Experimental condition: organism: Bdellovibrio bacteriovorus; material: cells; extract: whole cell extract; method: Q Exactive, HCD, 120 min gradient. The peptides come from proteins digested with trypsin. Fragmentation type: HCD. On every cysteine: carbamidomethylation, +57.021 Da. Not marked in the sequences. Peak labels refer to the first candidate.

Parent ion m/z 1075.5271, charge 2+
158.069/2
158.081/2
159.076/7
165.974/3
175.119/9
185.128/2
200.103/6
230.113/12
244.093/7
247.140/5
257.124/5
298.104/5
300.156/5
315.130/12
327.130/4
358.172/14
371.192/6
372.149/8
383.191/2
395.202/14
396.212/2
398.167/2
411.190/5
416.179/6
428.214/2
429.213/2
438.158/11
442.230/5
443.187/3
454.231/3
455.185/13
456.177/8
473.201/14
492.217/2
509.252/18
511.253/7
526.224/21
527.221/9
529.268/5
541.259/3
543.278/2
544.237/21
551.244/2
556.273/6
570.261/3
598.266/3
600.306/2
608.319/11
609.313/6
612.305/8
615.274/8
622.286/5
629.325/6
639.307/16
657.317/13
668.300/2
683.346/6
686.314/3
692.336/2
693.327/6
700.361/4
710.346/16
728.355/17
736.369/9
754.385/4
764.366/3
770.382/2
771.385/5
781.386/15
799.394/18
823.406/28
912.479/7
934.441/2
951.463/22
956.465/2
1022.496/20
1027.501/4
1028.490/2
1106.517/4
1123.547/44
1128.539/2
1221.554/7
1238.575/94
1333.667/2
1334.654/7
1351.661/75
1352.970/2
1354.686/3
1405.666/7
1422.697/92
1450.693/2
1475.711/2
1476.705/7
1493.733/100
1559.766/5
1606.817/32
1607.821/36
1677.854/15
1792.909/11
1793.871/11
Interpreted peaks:
- 175.119: y1
- 395.202: y3
- 509.252: y4
- 608.319: y5
- 736.369: y6
- 823.406: y7
- 951.463: y8
- 1022.496: y9
- 1123.547: y10
- 1238.575: y11
- 1351.661: y12
- 1422.697: y13
- 1493.733: y14
- 1606.817: y15
- 1677.854: y16
- 159.076: b2
- 230.113: b3
- 358.172: b4
- 473.201: b5
- 544.237: b6
- 657.317: b7
- 728.355: b8
- 799.394: b9
- 912.479: b10
- 1027.501: b11
- 492.217: y4-NH3
- 934.441: y8-NH3
- 1106.517: y10-NH3
- 1221.554: y11-NH3
- 1405.666: y13-NH3
- 1475.711: y14-H2O
- 1476.705: y14-NH3
- 455.185: b5-H2O
- 456.177: b5-NH3
- 526.224: b6-H2O
- 639.307: b7-H2O
- 710.346: b8-H2O
- 781.386: b9-H2O
- 629.325: a7
- 700.361: a8
- 185.128: internal-AL
- 200.103: internal-AQ
- 244.093: internal-QD
- 257.124: internal-GAQ
- 300.156: internal-DAL
- 315.130: internal-AQD
- 371.192: internal-DALA
- 372.149: internal-GAQD
- 416.179: internal-DTAQ
- 428.214: internal-QDAL
- 1607.821: y15 M+1
Top hit: TGAQDALAAIDTAQSQVNGYR, probability 99%
Modified residues: none; Error: -0.2 ppm; Matched intensity: 82%; Bonds covered: 18 of 20; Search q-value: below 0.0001; Precursor neutral mass: 2149.040 Da